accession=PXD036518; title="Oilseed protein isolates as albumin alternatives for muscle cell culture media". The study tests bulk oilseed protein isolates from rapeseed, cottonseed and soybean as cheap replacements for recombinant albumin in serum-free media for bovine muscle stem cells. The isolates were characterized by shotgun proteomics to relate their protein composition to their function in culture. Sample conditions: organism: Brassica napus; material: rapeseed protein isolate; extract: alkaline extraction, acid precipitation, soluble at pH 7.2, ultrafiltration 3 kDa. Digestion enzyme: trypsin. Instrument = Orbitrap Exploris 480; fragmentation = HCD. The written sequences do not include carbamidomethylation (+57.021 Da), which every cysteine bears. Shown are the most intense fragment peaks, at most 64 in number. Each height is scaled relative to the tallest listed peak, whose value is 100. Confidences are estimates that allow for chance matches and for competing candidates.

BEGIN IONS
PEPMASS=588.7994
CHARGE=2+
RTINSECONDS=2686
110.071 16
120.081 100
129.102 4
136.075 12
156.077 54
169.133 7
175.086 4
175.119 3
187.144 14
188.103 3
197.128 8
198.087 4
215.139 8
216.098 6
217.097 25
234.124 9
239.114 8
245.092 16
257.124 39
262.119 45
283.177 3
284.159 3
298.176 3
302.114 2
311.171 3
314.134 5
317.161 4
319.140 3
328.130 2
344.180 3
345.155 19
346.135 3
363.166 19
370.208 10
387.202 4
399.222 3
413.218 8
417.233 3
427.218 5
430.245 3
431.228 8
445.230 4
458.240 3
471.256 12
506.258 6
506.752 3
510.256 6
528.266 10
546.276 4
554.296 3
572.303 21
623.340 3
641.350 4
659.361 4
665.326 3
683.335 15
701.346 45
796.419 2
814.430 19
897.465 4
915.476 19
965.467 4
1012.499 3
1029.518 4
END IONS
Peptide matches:
* FNTLETTLTH [50%]
* FNTIETTLTH [50%]
Annotation under the best match: y1+ 156.077 | y2+ 257.124 | y3+ 370.208 | y4+ 471.256 | y5+ 572.303 | y6+ 701.346 | y7+ 814.430 | y8+ 915.476 | y8++ 458.240 | y9+ 1029.518 | b2+ 262.119 | b3+ 363.166 | y2-H2O+ 239.114 | y5-H2O+ 554.296 | y6-H2O+ 683.335 | y7-H2O+ 796.419 | y8-H2O+ 897.465 | y9-NH3+ 1012.499 | y9-H2O++ 506.258 | y9-NH3++ 506.752 | b2-NH3+ 245.092 | b3-H2O+ 345.155 | a2+ 234.124 | internal TL-CO 187.144 | internal NT-CO 188.103 | internal TL-H2O 197.128 | internal NT-H2O 198.087 | internal TL 215.139 | internal NT 216.098 | internal TLE 344.180 | internal TTLT 417.233 | internal TLET 445.230 | imm(H) 110.071 | imm(F) 120.081